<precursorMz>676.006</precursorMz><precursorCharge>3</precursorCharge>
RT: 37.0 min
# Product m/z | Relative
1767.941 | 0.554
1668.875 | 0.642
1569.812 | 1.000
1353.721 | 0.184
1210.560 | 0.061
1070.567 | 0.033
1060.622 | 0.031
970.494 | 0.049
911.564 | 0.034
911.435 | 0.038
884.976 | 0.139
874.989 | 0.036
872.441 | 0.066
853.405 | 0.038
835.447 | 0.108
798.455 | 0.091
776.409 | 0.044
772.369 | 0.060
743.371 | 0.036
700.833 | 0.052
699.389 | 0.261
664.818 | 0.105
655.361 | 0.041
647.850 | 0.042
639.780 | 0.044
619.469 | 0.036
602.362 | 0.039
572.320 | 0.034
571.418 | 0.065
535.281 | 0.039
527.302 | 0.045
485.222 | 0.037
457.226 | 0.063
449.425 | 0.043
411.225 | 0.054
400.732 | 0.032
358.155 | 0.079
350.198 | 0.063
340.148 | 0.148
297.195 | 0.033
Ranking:
1. EEVVSEGTHFLVPWLQR (confidence 90%)
PTMs: none; Intensity explained: 69%; Bonds covered: 6 of 16; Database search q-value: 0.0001; Observed mass: 2024.996 Da
Annotated peaks:
mz,ion
1569.812,y13
1668.875,y14
1767.941,y15
699.389,y5
1353.721,y11
340.148,b3-18
798.455,y6
358.155,b3
350.198,y5^2+
457.226,b4
1210.560,b11-18
776.409,y13-18^2+

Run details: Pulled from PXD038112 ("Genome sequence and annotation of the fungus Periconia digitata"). The sample analysed here came from Periconia digitata. Experimental condition: strain: Y3 (CNCM I-4278); material: mycelium. Digested with trypsin. Instrument of acquisition: timsTOF Pro.